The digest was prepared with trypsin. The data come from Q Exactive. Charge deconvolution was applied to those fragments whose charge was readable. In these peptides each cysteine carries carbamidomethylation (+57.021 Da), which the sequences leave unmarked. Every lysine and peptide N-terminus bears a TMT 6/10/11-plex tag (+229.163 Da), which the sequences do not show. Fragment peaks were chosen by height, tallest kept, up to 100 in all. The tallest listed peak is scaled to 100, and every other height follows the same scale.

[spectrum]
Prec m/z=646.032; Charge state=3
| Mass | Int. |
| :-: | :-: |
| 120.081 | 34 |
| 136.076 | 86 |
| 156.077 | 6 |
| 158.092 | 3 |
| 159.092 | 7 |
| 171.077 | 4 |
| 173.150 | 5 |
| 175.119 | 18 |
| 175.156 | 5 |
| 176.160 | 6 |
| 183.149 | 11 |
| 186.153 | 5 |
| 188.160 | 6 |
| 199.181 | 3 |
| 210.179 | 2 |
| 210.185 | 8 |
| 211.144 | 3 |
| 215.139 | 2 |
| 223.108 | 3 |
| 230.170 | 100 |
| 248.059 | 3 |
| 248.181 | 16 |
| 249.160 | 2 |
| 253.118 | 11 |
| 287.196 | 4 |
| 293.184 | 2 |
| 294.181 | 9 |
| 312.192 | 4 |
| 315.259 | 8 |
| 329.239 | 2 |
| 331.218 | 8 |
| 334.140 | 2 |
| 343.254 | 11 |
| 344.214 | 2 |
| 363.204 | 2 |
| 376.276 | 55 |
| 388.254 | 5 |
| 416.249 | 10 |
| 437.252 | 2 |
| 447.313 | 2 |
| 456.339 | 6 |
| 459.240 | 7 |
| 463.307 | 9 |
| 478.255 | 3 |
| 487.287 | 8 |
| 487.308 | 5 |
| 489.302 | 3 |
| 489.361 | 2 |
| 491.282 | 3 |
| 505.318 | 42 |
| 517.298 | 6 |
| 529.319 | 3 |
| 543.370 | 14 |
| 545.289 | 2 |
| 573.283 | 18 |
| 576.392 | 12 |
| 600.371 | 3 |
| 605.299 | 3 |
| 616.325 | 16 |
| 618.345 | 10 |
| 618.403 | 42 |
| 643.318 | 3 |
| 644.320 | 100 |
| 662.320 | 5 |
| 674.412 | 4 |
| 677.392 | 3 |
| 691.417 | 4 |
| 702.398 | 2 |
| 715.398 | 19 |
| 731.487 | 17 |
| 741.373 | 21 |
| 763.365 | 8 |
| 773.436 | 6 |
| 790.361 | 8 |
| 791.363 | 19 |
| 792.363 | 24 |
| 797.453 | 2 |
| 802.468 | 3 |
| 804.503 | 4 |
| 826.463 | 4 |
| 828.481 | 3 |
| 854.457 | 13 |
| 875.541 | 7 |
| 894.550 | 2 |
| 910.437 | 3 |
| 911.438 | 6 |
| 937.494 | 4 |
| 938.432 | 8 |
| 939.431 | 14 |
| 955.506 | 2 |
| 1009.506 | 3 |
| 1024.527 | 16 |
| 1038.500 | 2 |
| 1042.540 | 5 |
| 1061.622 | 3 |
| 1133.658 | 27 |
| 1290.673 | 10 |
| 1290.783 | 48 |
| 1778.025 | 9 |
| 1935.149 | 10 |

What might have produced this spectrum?
NDGGAPITSYIIEK, probability 99%

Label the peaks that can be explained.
{"230.170": "cleaved tag", "644.320": "b5", "136.076": "immonium Y", "376.276": "y1", "618.403": "y3", "505.318": "y2", "741.373": "b6", "573.283": "b4", "731.487": "y4", "1024.527": "b9-H2O", "616.325": "a5", "854.457": "b7", "294.181": "PIT-H2O internal", "459.240": "b2", "1042.540": "b9", "487.308": "y2-H2O", "826.463": "a7", "937.494": "b8-H2O", "312.192": "PIT internal", "894.550": "y5", "344.214": "b1", "702.398": "y11-NH3++", "955.506": "b8", "545.289": "a4"}